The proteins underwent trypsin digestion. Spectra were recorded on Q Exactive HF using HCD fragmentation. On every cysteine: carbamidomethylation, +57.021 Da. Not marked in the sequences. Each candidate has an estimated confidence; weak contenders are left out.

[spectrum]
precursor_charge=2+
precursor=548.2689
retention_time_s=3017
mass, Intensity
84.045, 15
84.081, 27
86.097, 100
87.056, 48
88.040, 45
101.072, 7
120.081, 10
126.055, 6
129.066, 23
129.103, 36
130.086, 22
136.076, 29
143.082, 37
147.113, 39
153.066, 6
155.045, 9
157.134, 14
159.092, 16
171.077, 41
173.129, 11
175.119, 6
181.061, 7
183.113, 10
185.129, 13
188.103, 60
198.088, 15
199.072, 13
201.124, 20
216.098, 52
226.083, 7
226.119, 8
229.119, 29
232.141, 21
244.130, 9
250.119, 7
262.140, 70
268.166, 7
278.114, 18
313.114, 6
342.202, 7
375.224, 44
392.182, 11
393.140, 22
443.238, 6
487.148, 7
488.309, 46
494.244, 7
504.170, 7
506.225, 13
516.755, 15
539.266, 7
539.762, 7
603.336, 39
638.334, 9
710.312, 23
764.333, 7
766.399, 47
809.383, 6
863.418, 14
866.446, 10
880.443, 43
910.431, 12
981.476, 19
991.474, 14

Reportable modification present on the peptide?
None.

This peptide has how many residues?
9 residues in total.

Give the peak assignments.
84.081 is immonium K-NH3, 86.097 is immonium L/I, 87.056 is a1, 88.040 is immonium D, 129.103 is y1-H2O, 130.086 is y1-NH3, 136.076 is immonium Y, 147.113 is y1, 188.103 is a2, 198.088 is b2-H2O, 199.072 is b2-NH3, 201.124 is DL-CO internal, 216.098 is b2, 229.119 is DL internal, 244.130 is y2-H2O, 250.119 is NY-CO internal, 262.140 is y2, 278.114 is NY internal, 313.114 is b3-NH3, 342.202 is DLL internal, 375.224 is y3, 392.182 is YDL internal, 393.140 is NYD internal, 488.309 is y4, 506.225 is NYDL internal, 539.266 is parent-H2O 2+, 539.762 is parent-NH3 2+, 603.336 is y5, 766.399 is y6, 863.418 is y7-NH3, 880.443 is y7

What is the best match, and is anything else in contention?
NTNYDLLDK
Est. probability: 99%